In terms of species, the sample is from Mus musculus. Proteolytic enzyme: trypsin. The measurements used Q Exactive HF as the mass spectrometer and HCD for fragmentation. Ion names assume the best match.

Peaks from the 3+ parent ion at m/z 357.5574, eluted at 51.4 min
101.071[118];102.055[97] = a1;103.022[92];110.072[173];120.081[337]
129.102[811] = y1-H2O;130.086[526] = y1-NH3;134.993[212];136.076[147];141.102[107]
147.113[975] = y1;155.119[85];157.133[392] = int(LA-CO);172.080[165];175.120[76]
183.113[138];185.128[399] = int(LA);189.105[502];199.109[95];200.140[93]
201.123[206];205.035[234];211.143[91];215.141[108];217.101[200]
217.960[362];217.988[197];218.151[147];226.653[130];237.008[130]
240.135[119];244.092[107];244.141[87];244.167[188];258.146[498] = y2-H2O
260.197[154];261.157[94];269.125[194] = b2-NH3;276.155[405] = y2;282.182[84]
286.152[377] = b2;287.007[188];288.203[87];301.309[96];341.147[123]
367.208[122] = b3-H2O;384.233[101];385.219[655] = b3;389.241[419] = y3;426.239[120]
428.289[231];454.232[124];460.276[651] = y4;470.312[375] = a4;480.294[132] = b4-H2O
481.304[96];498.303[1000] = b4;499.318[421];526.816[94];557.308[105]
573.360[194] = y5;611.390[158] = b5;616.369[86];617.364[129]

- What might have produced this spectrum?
  ERVILALEK
ID confidence: 0.99

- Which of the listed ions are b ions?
  b2, b3, b4 and b5.

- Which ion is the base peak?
  At m/z 498.303 the ion is b4, which denotes the first 4 residues (ERVI), charge 1+.

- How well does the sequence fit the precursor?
  Against the calculated m/z of 357.5571, the error is +0.8 ppm.

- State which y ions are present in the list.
  y1, y2, y3, y4 and y5.